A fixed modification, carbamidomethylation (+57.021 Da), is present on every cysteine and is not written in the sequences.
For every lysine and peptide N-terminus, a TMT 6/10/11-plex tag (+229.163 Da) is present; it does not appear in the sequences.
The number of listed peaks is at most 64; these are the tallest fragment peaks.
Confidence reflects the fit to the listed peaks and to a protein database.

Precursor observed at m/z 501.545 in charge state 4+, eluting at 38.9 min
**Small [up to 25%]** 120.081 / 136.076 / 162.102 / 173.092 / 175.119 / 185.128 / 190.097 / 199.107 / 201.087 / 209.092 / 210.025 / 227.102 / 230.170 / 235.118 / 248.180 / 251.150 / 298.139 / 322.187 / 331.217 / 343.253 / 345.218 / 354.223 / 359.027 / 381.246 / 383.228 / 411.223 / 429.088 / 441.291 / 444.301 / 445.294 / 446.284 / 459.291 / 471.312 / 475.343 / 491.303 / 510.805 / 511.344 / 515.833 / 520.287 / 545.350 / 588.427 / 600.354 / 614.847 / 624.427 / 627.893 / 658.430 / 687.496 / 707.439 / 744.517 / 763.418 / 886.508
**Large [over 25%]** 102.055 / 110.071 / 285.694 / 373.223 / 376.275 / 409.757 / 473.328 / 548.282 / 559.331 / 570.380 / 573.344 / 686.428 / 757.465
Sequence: TLELAEPEALHPPK (near certain)
PTMs: only the fixed ones
Chemical formula: C86[13C]8H153N19[15N]2O26
Cleavages seen: 12 of 13
Annotation: y(3) (570.380), b(3) (573.344), y(1) (376.275), b(4) (686.428), y(8)++ (559.331), Imm-H (110.071), b(5) (757.465), y(3)++ (285.694), Imm-E (102.055), y(2) (473.328), internal-PEALH (548.282), y(8)+++ (373.223), internal-AEP (298.139), cleaved tag (230.170), b(2) (444.301), y(4)++ (354.223), internal-AE (201.087), y(6)++ (446.284), b(6) (886.508), internal-LAEP (411.223), y(7)++ (510.805), y(9)-H2O++ (614.847), b(1) (331.217), internal-EP (227.102), internal-EP-CO (199.107), internal-ALH (322.187), a(3) (545.350), y(4) (707.439), internal-LH (251.150), a(4) (658.430), internal-LA (185.128), internal-HP (235.118), internal-AE-CO (173.092), internal-EP-H2O (209.092)

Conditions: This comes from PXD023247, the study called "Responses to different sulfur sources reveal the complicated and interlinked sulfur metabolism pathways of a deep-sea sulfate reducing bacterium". This one is from Oceanidesulfovibrio marinus. The sample: run type: fraction series; strain: CS1; material: cells. The protease used was trypsin. Mass spectrometer Q Exactive Plus, fragmentation HCD.